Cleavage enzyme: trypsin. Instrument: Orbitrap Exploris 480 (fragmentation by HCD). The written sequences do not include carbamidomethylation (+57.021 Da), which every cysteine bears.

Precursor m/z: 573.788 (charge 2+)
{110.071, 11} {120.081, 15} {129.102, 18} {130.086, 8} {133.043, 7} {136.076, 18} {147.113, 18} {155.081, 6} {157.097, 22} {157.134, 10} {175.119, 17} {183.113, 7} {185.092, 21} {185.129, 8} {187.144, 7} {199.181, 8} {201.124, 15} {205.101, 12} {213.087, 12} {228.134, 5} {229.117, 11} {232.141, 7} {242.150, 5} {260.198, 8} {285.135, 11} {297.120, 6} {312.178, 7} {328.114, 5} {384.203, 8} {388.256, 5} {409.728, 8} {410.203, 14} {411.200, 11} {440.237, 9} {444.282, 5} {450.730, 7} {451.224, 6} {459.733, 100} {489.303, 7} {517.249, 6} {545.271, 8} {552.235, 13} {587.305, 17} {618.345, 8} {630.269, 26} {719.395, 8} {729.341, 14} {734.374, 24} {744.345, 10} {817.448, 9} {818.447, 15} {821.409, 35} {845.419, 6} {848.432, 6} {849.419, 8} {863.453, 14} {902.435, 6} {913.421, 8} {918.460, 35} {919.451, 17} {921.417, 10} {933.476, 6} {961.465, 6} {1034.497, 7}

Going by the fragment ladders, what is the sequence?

Precursor m/z 573.788, charge 2+, neutral mass 1145.561 Da.

y ladder (C-terminus first), start = water + proton (19.018):
y1 175.119: +156.101 = R
y2 312.178: +137.059 = H
y3 440.237: +128.059 = Q
y4 587.305: +147.068 = F
y5 734.374: +147.069 = F
y6 821.409: +87.035 = S
y7 918.460: +97.051 = P
Whole peptide (MH+) minus the last y ion: 228.11 = a gap that fits D + L/I, or E + V, or M + P (order open)

Reading, N- to C-terminus: (228.11 Da)PSFFQHR (unresolved stretches are given as masses).

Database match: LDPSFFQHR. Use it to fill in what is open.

The gap of 228.11 is LD, calculated 228.111.
The peptide's calculated mass is 1145.562 Da.

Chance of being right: 99%
Assigned peaks: 110.071 (immonium H); 120.081 (immonium F); 157.097 (internal PS-CO); 175.119 (y1); 185.092 (internal PS); 201.124 (a2); 213.087 (internal DP); 229.117 (b2); 312.178 (y2); 411.200 (y6++); 440.237 (y3); 450.730 (y7-H2O++); 451.224 (y7-NH3++); 459.733 (y7++); 517.249 (y8++); 587.305 (y4); 734.374 (y5); 744.345 (internal PSFFQH); 821.409 (y6); 918.460 (y7)